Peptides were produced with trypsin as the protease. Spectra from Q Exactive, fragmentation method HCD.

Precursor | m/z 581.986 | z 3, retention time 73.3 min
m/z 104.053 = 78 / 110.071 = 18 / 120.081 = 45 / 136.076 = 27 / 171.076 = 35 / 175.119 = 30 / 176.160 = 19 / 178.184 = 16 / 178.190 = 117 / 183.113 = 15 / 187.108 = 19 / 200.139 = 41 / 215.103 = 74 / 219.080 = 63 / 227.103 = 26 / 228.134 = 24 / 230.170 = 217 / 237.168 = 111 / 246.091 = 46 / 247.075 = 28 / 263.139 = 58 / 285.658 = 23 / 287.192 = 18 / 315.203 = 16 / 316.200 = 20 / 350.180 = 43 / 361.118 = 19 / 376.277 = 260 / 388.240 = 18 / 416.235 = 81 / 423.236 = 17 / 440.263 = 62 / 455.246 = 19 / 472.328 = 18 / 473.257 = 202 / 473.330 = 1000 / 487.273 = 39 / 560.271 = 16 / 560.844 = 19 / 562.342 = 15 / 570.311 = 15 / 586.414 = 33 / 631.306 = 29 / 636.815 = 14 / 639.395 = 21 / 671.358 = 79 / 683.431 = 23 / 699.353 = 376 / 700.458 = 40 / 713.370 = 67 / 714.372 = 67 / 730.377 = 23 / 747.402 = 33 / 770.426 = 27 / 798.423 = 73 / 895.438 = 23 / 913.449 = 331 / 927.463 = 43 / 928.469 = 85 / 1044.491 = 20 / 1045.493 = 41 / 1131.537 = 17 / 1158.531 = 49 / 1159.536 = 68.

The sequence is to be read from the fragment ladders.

Precursor neutral mass is 1742.936 Da (m/z 581.986, charge state 3+).

y series, read from the C-terminus, starting from water plus a proton (19.018):
y1 376.277: +357.259 = K(+229.16)
y2 473.330: +97.053 = P
y3 586.414: +113.084 = L/I
y4 700.458: +114.044 = N
Spacing between the final y ion and MH+: 1043.49 = a gap of unknown composition

Starting from a proton (1.007), the b series reads from the N-terminus:
b1 287.192: +286.185 = G with the terminal +229.16
b2 416.235: +129.043 = E
b3 473.257: +57.022 = G
b4 570.311: +97.054 = P
b5 699.353: +129.042 = E
b6 798.423: +99.070 = V
b7 913.449: +115.026 = D
b8 1044.491: +131.042 = M
b9 1158.531: +114.040 = N
What remains between the final b ion and the whole peptide (MH+, less water)? 567.40 = a gap of unknown composition

Match: [TMT6plex]-GEGPEVDMNLPK[TMT6plex], calculated mass 1742.928 Da. The masses do not tell L from I, so that choice is not read from the ladders.

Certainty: 99%
Labelled peaks:
104.053 immonium M
187.108 int(VD-CO)
200.139 int(NL-CO)
215.103 int(VD)
219.080 int(DM-CO)
227.103 int(PE)
228.134 int(NL)
230.170 intact tag
237.168 y2++
246.091 int(MN)
247.075 int(DM)
287.192 b1+
361.118 int(DMN)
376.277 y1+
388.240 a2+
416.235 b2+
455.246 b3-H2O+
473.257 b3+
473.330 y2+
570.311 b4+
586.414 y3+
671.358 a5+
683.431 y4-NH3+
699.353 b5+
700.458 y4+
770.426 a6+
798.423 b6+
895.438 b7-H2O+
913.449 b7+
1044.491 b8+
1158.531 b9+
1159.536 b9+ isotope